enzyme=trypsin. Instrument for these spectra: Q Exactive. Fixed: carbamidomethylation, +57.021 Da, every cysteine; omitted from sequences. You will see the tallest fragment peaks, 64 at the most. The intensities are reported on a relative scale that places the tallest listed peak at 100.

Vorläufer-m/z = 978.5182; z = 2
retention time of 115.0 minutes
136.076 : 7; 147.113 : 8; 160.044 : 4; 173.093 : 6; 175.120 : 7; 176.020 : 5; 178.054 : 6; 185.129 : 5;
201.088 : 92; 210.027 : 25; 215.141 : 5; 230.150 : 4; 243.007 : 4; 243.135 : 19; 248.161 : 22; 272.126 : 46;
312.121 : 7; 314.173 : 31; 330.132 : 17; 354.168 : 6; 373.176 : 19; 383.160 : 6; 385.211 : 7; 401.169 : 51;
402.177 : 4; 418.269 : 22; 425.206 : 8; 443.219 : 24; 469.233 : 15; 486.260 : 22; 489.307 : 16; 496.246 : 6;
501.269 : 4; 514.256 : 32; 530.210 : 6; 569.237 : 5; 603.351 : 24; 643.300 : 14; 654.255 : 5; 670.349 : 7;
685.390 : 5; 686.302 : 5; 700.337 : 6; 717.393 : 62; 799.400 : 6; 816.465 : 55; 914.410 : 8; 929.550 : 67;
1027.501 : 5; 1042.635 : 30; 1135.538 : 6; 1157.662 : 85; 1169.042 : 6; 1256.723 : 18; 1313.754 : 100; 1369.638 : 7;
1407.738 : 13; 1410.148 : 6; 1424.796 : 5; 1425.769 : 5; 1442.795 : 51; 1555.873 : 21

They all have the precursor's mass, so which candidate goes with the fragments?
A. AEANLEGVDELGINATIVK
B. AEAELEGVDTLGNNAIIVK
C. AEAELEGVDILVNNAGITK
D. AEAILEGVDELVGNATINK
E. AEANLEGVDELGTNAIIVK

Answer: C
Number of matched b and y ions: 3 for A, 13 for B, 21 for C, 8 for D and 3 for E.

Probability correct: 99%
Annotation: y1 = 147.113 | y2 = 248.161 | y4 = 418.269 | y5 = 489.307 | y6 = 603.351 | y7 = 717.393 | y8 = 816.465 | y9 = 929.550 | y10 = 1042.635 | y11 = 1157.662 | y12 = 1256.723 | y13 = 1313.754 | y14 = 1442.795 | y15 = 1555.873 | b2 = 201.088 | b3 = 272.126 | b4 = 401.169 | b5 = 514.256 | b6 = 643.300 | b9 = 914.410 | b10 = 1027.501 | y2-H2O = 230.150 | y14-H2O = 1424.796 | y14-NH3 = 1425.769 | b4-H2O = 383.160 | b5-H2O = 496.246 | a2 = 173.093 | a4 = 373.176 | a5 = 486.260 | internal-IT = 215.141 | internal-EL = 243.135 | internal-EAE-H2O = 312.121 | internal-AEL = 314.173 | internal-EAE = 330.132 | internal-GVDI = 385.211 | internal-EAEL = 443.219